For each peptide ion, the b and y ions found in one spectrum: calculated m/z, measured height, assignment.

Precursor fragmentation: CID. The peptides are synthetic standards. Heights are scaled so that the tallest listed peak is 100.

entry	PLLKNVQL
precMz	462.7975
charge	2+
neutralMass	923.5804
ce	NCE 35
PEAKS
132.1019|1.0 [y1]
211.1441|25.0 [b2]
260.1605|4.0 [y2]
324.2282|10.0 [b3]
333.2209|2.0 [b6++]
359.2289|1.0 [y3]
397.2502|100.0 [b7++]
414.2711|1.0 [y7++]
452.3231|3.0 [b4]
566.3661|4.0 [b5]
601.3668|13.0 [y5]
665.4344|18.0 [b6]
714.4509|70.0 [y6]
793.4930|19.0 [b7]
827.5349|8.0 [y7]

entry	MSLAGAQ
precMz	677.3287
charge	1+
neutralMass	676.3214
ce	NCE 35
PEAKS
218.1135|3.0 [y2]
219.0798|2.0 [b2]
275.1350|10.0 [y3]
332.1638|6.0 [b3]
346.1721|24.0 [y4]
403.2010|17.0 [b4]
459.2562|29.0 [y5]
460.2224|11.0 [b5]
531.2595|100.0 [b6]
546.2882|43.0 [y6]

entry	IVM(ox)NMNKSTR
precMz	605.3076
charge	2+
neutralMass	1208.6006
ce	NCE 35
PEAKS
175.1190|5.9 [y1]
276.1666|5.9 [y2]
363.1987|17.7 [y3]
467.7279|29.4 [b8++]
491.2936|11.8 [y4]
499.2313|100.0 [y8++]
548.7655|23.5 [y9++]
719.3215|11.8 [b6]
736.3770|11.8 [y6]
850.4200|23.5 [y7]
934.4485|11.8 [b8]
997.4554|17.7 [y8]
1035.4962|35.3 [b9]

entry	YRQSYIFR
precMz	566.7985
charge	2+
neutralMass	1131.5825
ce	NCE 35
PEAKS
175.1190|19.0 [y1]
268.1348|1.0 [b4++]
320.1717|21.0 [b2]
322.1874|14.0 [y2]
435.2714|14.0 [y3]
448.2303|5.0 [b3]
479.7427|2.0 [b7++]
485.2669|11.0 [y7++]
535.2623|11.0 [b4]
598.3348|15.0 [y4]
685.3668|46.0 [y5]
698.3256|24.0 [b5]
811.4097|66.0 [b6]
813.4254|100.0 [y6]
958.4781|58.0 [b7]

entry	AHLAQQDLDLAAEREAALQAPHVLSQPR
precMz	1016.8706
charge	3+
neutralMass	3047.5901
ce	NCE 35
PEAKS
322.1874|8.6 [b3]
350.2110|1.4 [y6++]
393.2245|5.7 [b4]
467.2669|2.9 [y8++]
487.2623|4.3 [y4]
502.7854|1.4 [y9++]
521.2831|5.7 [b5]
600.3464|7.1 [y5]
623.3568|2.9 [y11++]
649.3416|7.1 [b6]
694.3939|2.9 [y13++]
699.4148|5.7 [y6]
764.3686|8.6 [b7]
766.8944|1.4 [b14++]
831.4157|1.4 [b15++]
836.4737|10.0 [y7]
866.9343|2.9 [b16++]
877.4526|5.7 [b8]
901.4870|5.7 [y16++]
902.4528|18.6 [b17++]
933.5265|40.0 [y8]
937.0056|5.7 [y17++]
958.9949|8.6 [b18++]
972.5241|14.3 [y18++]
992.4796|15.7 [b9]
1004.5636|10.0 [y9]
1023.0242|5.7 [b19++]
1029.0662|51.4 [y19++]
1058.5427|40.0 [b20++]
1086.5796|15.7 [y20++]
1105.5636|4.3 [b10]
1107.0691|2.9 [b21++]
1132.6222|7.1 [y10]
1143.1217|32.9 [y21++]
1175.5985|4.3 [b22++]
1176.6007|8.6 [b11]
1200.6351|27.1 [y22++]
1225.1328|5.7 [b23++]
1245.7062|5.7 [y11]
1247.6378|4.3 [b12]
1264.6644|28.6 [y23++]
1281.6748|2.9 [b24++]
1316.7433|5.7 [y12]
1325.1908|2.9 [b25++]
1328.6937|32.9 [y24++]
1364.2123|100.0 [y25++]
1376.6804|2.9 [b13]
1387.7805|2.9 [y13]
1389.2201|2.9 [b26++]

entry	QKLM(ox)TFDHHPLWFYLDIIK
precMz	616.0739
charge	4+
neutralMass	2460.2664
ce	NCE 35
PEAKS
187.1441|2.7 [y3++]
244.6576|5.4 [y4++]
257.1608|2.7 [b2]
259.1438|2.7 [b4++]
260.1969|5.4 [y2]
301.1996|8.1 [y5++]
339.8323|4.1 [b8+++]
370.2449|2.7 [b3]
373.2809|14.9 [y3]
383.2018|23.0 [b6++]
385.5186|6.8 [b9+++]
440.7153|52.7 [b7++]
455.5642|18.9 [b11+++]
456.2655|39.2 [y7++]
488.3079|36.5 [y4]
509.2448|8.1 [b8++]
517.2803|14.9 [b4]
517.5906|24.3 [b12+++]
527.9574|12.2 [y12+++]
549.3051|63.5 [y8++]
566.2997|35.1 [y13+++]
577.7742|14.9 [b9++]
601.3920|93.3 [y5]
605.8472|12.2 [y9++]
620.9678|2.7 [b14+++]
626.3006|5.4 [b10++]
649.0051|9.5 [y15+++]
654.3735|39.2 [y10++]
658.6625|12.2 [b15+++]
682.8427|29.7 [b11++]
697.0049|9.5 [b16+++]
698.0169|8.1 [y16+++]
722.9030|8.1 [y11++]
734.6995|4.1 [b17+++]
735.7115|17.6 [y17+++]
764.4553|100.0 [y6]
765.3964|41.9 [b6]
772.3942|8.1 [b18+++]
775.8823|17.6 [b12++]
778.4099|14.9 [y18+++]
791.4324|40.6 [y12++]
848.9459|29.7 [y13++]
880.4233|4.1 [b7]
911.5237|43.2 [y7]
922.4802|27.0 [y14++]
930.9481|5.4 [b14++]
973.0040|4.1 [y15++]
987.4902|5.4 [b15++]
1017.4822|2.7 [b8]
1045.0037|4.1 [b16++]
1046.5217|1.4 [y16++]
1097.6030|31.1 [y8]
1101.5457|4.1 [b17++]
1103.0637|2.7 [y17++]
1307.7399|4.1 [y10]

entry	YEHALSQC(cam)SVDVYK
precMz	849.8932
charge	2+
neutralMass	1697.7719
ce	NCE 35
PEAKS
310.1761|6.0 [y2]
409.2445|10.0 [y3]
430.1721|10.0 [b3]
435.7049|2.0 [y7++]
499.7342|2.0 [y8++]
501.2092|17.0 [b4]
524.2715|11.0 [y4]
538.7269|4.0 [b9++]
543.2502|1.0 [y9++]
588.2611|2.0 [b10++]
614.2933|25.0 [b5]
623.3399|4.0 [y5]
645.7746|2.0 [b11++]
695.3088|34.0 [b12++]
701.3253|6.0 [b6]
703.8403|100.0 [y12++]
710.3719|8.0 [y6]
768.3616|7.0 [y13++]
776.8405|1.0 [b13++]
829.3839|9.0 [b7]
870.4026|14.0 [y7]
989.4146|4.0 [b8]
998.4612|17.0 [y8]
1076.4465|4.0 [b9]
1085.4932|50.0 [y9]
1175.5150|3.0 [b10]
1198.5773|38.0 [y10]
1269.6144|19.0 [y11]
1290.5419|11.0 [b11]
1389.6104|21.0 [b12]
1406.6732|4.0 [y12]
1552.6737|7.0 [b13]

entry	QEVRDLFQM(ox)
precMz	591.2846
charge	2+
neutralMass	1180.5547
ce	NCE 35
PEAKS
258.1085|11.1 [b2]
294.1118|77.8 [y2]
441.1802|100.0 [y3]
508.7616|22.2 [b8++]
513.2780|11.1 [b4]
554.2643|22.2 [y4]
628.3049|11.1 [b5]
669.2913|22.2 [y5]
741.3890|55.6 [b6]
825.3923|33.3 [y6]
888.4574|88.9 [b7]
924.4608|33.3 [y7]
1016.5160|77.8 [b8]

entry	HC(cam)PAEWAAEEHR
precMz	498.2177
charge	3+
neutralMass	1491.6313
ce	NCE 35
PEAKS
156.5926|4.0 [y2++]
175.1190|7.0 [y1]
221.1139|2.0 [y3++]
233.5970|1.0 [b4++]
285.6352|3.0 [y4++]
298.0968|33.0 [b2]
312.1779|22.0 [y2]
321.1537|32.0 [y5++]
356.6723|23.0 [y6++]
391.1580|36.0 [b6++]
395.1496|2.0 [b3]
426.6765|42.0 [b7++]
441.2205|44.0 [y3]
449.7119|34.0 [y7++]
462.1951|27.0 [b8++]
466.1867|13.0 [b4]
514.2332|4.0 [y8++]
526.7164|3.0 [b9++]
549.7518|2.0 [y9++]
570.2631|60.0 [y4]
591.2377|2.0 [b10++]
595.2293|73.0 [b5]
598.2782|96.0 [y10++]
641.3002|100.0 [y5]
659.7671|12.0 [b11++]
678.2935|62.0 [y11++]
712.3373|31.0 [y6]
781.3086|39.0 [b6]
852.3458|22.0 [b7]
898.4166|7.0 [y7]
923.3829|6.0 [b8]
1052.4254|2.0 [b9]
1181.4680|4.0 [b10]

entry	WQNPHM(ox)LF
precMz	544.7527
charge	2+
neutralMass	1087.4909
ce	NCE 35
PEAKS
279.1703|5.9 [y2]
282.1360|2.9 [y4++]
315.1452|55.9 [b2]
332.1535|2.9 [b5++]
405.6712|11.8 [b6++]
426.2057|14.7 [y3]
429.1881|20.6 [b3]
451.7131|2.9 [y7++]
462.2133|55.9 [b7++]
526.2408|100.0 [b4]
563.2646|70.6 [y4]
660.3174|55.9 [y5]
663.2997|11.8 [b5]
774.3604|79.4 [y6]
810.3351|11.8 [b6]
902.4189|5.9 [y7]
923.4193|2.9 [b7]

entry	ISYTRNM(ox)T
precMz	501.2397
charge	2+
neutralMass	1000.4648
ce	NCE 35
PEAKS
201.1234|43.6 [b2]
267.1009|2.6 [y2]
364.1867|5.1 [b3]
381.1439|15.4 [y3]
401.1816|79.5 [y6++]
441.7105|61.5 [b7++]
444.6976|46.1 [y7++]
465.2344|5.1 [b4]
537.2449|23.1 [y4]
621.3355|17.9 [b5]
638.2927|48.7 [y5]
735.3784|7.7 [b6]
801.3560|100.0 [y6]
882.4138|2.6 [b7]
888.3880|38.5 [y7]